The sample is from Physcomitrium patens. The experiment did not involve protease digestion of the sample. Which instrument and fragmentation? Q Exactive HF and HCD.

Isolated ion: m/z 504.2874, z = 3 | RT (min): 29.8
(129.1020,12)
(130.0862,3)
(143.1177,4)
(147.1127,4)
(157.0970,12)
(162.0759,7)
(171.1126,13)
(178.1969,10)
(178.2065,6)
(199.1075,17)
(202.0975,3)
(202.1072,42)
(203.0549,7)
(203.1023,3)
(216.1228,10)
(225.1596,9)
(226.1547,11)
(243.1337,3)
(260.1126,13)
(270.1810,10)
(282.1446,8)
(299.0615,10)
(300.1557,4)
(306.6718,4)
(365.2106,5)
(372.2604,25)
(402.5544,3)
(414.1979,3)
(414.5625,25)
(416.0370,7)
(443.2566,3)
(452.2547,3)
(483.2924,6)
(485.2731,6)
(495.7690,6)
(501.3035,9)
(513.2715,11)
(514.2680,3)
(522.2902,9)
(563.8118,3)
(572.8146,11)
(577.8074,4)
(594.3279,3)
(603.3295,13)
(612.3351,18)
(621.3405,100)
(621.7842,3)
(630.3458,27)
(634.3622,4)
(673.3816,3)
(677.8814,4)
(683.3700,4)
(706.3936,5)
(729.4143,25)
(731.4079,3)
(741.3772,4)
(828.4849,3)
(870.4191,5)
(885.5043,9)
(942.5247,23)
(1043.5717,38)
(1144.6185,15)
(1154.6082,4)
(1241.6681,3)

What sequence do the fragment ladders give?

With a charge of 3+, the precursor at m/z 504.2874 amounts to 1509.840 Da as a neutral molecule.

y series, C-terminal residue first, counted from water plus a proton (19.018):
y1 147.1127: +128.0949 = K
y3 372.2604: +225.1477 = a gap that fits K + P (order open)
y4 501.3035: +129.0431 = E
y5 630.3458: +129.0423 = E
y6 729.4143: +99.0685 = V
y7 828.4849: +99.0706 = V
y8 885.5043: +57.0194 = G
y9 942.5247: +57.0204 = G
y10 1043.5717: +101.0470 = T
y11 1144.6185: +101.0468 = T
y12 1241.6681: +97.0496 = P
Mass difference, last y ion to MH+: 269.18 = a gap that fits L/I + R (order open)

Take a proton (1.007) as the start and read the b series from the N-terminus:
b ion 157.0970: +156.0897 = a gap that fits R, or G + V (order open)
b ion 270.1810: +113.0840 = L/I
b ion 683.3700: +413.1890 = an unassigned stretch

Partial sequence: <156.0897>LPTTGGVVEE<225.1477>K. I and L are not distinguished.

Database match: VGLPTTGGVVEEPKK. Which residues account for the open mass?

156.0897: VG, 156.090 by calculation
225.1477: PK, 225.148 by calculation
The whole peptide comes to 1509.840 Da, against 1509.840 measured.

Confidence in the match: very high
What each peak is:
129.10,a_2
130.09,y_1-NH3
143.12,int GL-CO
147.11,y_1
157.10,b_2
171.11,int GL
199.11,int PT
203.10,int TT
226.15,int PK
270.18,b_3
282.14,int PTT-H2O
300.16,int PTT
306.67,y_5-H2O^2
365.21,y_6^2
372.26,y_3
414.20,int PTTGG
414.56,y_12^3
443.26,y_8^2
452.25,y_13^3
483.29,y_4-H2O
501.30,y_4
522.29,y_10^2
563.81,y_11-H2O^2
572.81,y_11^2
612.34,y_5-H2O
621.34,y_12^2
630.35,y_5
677.88,y_13^2
683.37,b_8
706.39,y_14^2
729.41,y_6
828.48,y_7
885.50,y_8
942.52,y_9
1043.57,y_10
1144.62,y_11
1241.67,y_12